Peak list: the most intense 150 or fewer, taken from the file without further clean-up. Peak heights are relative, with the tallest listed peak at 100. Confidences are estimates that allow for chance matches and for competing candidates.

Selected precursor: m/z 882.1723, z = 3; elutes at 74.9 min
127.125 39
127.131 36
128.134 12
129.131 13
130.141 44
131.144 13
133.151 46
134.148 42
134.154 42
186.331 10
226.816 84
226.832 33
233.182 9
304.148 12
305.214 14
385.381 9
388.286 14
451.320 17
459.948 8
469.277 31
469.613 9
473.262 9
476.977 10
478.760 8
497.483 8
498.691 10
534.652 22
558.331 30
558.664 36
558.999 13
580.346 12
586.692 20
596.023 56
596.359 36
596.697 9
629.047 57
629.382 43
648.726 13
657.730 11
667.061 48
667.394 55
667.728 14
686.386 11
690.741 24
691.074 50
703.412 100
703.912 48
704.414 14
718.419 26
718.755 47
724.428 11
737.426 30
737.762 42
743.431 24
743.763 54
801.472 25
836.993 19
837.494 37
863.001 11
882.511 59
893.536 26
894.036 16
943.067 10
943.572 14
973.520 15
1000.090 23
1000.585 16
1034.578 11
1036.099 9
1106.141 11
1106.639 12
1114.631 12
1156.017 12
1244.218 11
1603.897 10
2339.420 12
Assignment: (+304.21)-FQQAGHK(+304.21)PVALVGGATGLIGD (confidence 0.99)
Mods: a TMTpro tag on the N-terminus and a TMTpro tag on K7; Monoisotopic mass: 2643.4994 Da; Cleavages seen: 10 of 20; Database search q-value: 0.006; Neutral mass: 2643.495 Da; Peptide ends: one end was not made by the enzyme
Matched peaks:
y3 304.148
b2 580.346
b6 973.520
b7²⁺ 703.412
b9²⁺ 801.472
b10²⁺ 836.993
b11²⁺ 893.536
b12²⁺ 943.067
b14²⁺ 1000.090
b17²⁺ 1114.631
b8-NH3²⁺ 743.431
b17-NH3²⁺ 1106.141
whole tag 305.214
reporter ion 127.125
reporter ion 127.131
reporter ion 128.134
reporter ion 129.131
reporter ion 130.141
reporter ion 131.144
reporter ion 133.151
reporter ion 134.148
reporter ion 134.154
b7²⁺ iso1 703.912
b7²⁺ iso2 704.414
b10²⁺ iso1 837.494
b11²⁺ iso1 894.036
b12²⁺ iso1 943.572
b14²⁺ iso1 1000.585
b17-NH3²⁺ iso1 1106.639

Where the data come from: For digestion, trypsin was used. MS instrument: Orbitrap Fusion Lumos.